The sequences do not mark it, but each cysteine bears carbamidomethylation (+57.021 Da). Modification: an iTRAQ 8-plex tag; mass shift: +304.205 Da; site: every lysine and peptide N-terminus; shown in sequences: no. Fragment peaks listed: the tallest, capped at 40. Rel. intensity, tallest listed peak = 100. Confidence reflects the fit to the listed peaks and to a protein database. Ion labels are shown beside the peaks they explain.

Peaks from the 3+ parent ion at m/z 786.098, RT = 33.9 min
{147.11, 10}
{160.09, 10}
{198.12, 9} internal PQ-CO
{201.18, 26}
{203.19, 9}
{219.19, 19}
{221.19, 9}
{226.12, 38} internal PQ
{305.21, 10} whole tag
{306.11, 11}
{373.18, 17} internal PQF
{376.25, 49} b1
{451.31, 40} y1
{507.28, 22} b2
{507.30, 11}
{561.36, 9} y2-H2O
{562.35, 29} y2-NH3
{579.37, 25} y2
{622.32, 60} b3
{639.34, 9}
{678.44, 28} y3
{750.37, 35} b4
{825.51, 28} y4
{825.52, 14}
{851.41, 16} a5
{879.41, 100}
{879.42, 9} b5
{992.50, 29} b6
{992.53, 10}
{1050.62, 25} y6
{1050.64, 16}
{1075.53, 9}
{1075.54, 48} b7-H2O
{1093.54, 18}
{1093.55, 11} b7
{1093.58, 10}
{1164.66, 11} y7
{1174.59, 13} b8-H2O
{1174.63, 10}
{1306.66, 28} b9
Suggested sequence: AMDQEITVNPQFVQK 0.99
Elemental formula: C90[13C]14H170N26[15N]2O31S
Calculated monoisotopic mass: 2355.2718 Da
Cleavages seen: 13 of 14
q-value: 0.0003
Precursor neutral mass: 2355.272 Da

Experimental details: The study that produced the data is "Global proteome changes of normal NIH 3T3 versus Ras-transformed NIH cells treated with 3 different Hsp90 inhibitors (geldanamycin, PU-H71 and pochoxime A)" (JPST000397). The sample originates from Mus musculus. An isogenic pair of normal and Ras-transformed NIH-3T3 mouse fibroblasts was used to test how three chemically different Hsp90 inhibitors (geldanamycin, PU-H71, pochoxime A) change the proteome, and whether transformed cells are more sensitive. Cells were treated at IC25 doses or with DMSO for 24 h, and the eight conditions were multiplexed with iTRAQ 8-plex in three biological experiments, each fractionated before LC-MS/MS. Recorded for this sample: material: cultured fibroblast cells; time: 24 h treatment; medium: DMEM with 10% fetal bovine serum; mixed in run: normal NIH-3T3 and Ras-transformed NIH-3T3 cells treated with vehicle (DMSO), geldanamycin, PU-H71 or pochoxime A. Digestion enzyme: trypsin. Data acquired on TripleTOF 5600.